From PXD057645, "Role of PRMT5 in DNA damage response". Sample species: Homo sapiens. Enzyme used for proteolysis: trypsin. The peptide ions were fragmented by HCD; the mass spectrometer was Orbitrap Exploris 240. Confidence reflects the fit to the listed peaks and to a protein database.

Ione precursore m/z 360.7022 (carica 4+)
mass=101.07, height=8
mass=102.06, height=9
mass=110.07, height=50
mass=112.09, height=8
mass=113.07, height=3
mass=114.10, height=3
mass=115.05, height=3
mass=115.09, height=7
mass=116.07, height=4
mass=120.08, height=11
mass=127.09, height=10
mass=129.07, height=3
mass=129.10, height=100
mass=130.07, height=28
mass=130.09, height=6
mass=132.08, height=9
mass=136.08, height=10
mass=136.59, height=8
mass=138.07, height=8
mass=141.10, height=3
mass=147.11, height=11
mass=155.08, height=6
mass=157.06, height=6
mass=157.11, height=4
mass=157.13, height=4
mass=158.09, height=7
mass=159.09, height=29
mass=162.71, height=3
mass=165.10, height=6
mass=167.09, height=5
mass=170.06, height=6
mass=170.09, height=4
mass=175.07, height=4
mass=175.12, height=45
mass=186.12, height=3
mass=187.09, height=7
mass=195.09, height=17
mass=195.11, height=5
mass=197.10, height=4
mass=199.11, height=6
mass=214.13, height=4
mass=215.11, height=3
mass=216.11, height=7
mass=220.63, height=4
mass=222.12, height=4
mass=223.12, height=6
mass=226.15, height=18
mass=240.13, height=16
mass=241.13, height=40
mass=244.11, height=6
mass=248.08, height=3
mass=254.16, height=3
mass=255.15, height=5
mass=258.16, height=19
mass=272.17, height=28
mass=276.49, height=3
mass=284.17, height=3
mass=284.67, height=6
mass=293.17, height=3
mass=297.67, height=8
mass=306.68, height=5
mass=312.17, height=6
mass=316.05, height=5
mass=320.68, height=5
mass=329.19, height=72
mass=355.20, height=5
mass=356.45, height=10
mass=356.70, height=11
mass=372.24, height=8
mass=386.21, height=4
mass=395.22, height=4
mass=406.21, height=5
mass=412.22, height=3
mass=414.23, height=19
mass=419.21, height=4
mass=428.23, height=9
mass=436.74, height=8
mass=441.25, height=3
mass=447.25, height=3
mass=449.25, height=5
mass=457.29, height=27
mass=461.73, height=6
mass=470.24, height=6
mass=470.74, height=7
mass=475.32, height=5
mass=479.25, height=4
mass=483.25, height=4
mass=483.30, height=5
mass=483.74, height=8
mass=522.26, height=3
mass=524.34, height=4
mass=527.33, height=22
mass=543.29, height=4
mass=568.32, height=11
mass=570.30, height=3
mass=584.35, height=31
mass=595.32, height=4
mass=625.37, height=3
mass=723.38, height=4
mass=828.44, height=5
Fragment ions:
  329.19 y3
  175.12 y1
  241.13 b2-NH3
  159.09 W immonium
  272.17 y2
  457.29 y4
  258.16 b2
  356.70 prec-NH3 4+ M+1
  568.32 y5-NH3
  356.45 prec-NH3 4+
  102.06 E immonium
  428.23 b7 2+
  101.07 Q immonium
  136.59 y2 2+
  297.67 b5-H2O 2+
  112.09 R-NH3 immonium
  470.74 y8-NH3 2+
  158.09 y1-NH3
  284.67 y5-NH3 2+
  470.24 y8-H2O 2+
  165.10 y3 2+
  355.20 PKE internal
  483.30 b4
  828.44 y7
  255.15 y2-NH3
  406.21 y7-NH3 2+
  306.68 b5 2+
  157.11 y1-H2O
  543.29 y9 2+
  479.25 y8 2+
  595.32 b5-NH3
  220.63 y4-NH3 2+
  386.21 y6 2+
  483.25 b8-H2O 2+
  412.22 PKEG internal
  254.16 y2-H2O
Possible sequences:
#1 TRPKEGWQKGPR | 0.99
Modifications: none | Precursor mass error: +0.3 ppm | Share of listed intensity explained: 43% | Bonds covered: 10 of 11 | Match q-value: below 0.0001 | Protein match: DAZ-associated protein 1 (DAZAP1, Q96EP5) | Protein positions: 95-106 | Taxon: Homo sapiens | Residues the ladder does not order: T1-R2